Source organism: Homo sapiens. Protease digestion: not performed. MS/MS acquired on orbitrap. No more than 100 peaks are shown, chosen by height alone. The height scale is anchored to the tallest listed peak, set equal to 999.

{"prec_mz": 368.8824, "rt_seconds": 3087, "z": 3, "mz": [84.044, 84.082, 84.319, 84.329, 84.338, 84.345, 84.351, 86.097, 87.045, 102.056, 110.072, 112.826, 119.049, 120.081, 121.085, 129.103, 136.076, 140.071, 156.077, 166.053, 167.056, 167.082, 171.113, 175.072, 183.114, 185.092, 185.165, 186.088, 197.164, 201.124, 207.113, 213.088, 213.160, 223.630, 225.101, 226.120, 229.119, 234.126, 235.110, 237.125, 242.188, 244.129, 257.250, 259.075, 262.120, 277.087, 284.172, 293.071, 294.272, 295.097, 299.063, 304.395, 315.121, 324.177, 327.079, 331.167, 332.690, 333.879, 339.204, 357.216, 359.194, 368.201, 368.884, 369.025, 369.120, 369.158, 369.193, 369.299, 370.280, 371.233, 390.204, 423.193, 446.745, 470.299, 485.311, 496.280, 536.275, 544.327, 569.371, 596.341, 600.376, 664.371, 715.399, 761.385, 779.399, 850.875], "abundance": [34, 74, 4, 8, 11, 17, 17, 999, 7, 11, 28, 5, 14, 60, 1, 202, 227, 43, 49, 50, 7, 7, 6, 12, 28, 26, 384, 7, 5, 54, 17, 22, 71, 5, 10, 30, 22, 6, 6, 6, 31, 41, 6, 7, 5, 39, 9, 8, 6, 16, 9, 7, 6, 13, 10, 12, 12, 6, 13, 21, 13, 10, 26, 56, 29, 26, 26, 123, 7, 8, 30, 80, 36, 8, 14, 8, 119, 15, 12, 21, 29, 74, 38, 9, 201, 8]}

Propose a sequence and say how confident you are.
LVIDKLKEM(+15.99) (0.99)

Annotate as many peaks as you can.
166.05 y_1, 295.10 y_2, 423.19 y_3, 536.28 y_4, 664.37 y_5, 332.69 y_5^2, 779.40 y_6, 390.20 y_6^2, 446.75 y_7^2, 496.28 y_8^2, 213.16 b_2, 569.37 b_5, 470.30 b_8^2, 277.09 y_2-18, 359.19 y_3-64, 600.38 y_5-64, 324.18 y_5-17^2, 715.40 y_6-64, 761.39 y_6-18, 185.17 a_2, 368.88 precursor^3, 201.12 int(ID-28), 229.12 int(ID), 242.19 int(KL), 244.13 int(DK), 357.22 int(IDK), 370.28 int(KLK), 371.23 int(LKE), 485.31 int(DKLK), 84.04 Imm-E-18, 84.08 Imm-K-17, 86.10 Imm-L/I, 102.06 Imm-E, 167.06 y_1+i